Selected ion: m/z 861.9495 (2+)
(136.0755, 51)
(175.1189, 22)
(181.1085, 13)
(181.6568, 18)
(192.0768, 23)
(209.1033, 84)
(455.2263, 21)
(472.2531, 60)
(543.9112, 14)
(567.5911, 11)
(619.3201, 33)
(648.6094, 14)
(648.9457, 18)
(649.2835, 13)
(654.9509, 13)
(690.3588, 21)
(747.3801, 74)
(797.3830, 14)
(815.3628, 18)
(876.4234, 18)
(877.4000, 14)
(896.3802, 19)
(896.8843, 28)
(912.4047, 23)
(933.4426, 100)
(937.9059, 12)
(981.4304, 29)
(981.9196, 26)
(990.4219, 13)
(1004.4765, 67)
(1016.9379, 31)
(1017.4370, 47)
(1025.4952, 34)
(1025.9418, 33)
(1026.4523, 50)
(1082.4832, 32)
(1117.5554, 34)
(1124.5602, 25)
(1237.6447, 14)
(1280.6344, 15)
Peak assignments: 136.0755 = Y immonium, 175.1189 = y1, 619.3201 = y11^2+, 797.3830 = y7, 912.4047 = y8, 1025.4952 = y9, 1124.5602 = y10, 1237.6447 = y11
Best candidate: VSLGELVIDEGTYTAR
Confidence in the match: 0.90
Modified residues: none | Molecular formula: C75H123N19O27 | Calculated mass: 1721.8836 Da | Precursor mass error: +0.5 ppm | Share of listed intensity explained: 18% | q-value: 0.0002 | Protein match: Transcriptional regulatory protein (Rv0818, O53830) | Residues: 127-142 | Residues the ladder does not order: V1-E5, E10-A15
Apparently also in the isolation window: AHPDAELFVHPEC(+57.02)GC(+57.02)ATSALYLAGEGAFPAER (4+), giving 209.1033 = b2, 472.2531 = y4, 690.3588 = y6, 747.3801 = y7, 876.4234 = y8, 933.4426 = y9, 1004.4765 = y10, 1280.6344 = y12

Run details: Source organism: Mycobacterium tuberculosis H37Rv. Proteins were digested with trypsin. The spectra were recorded on Orbitrap Eclipse.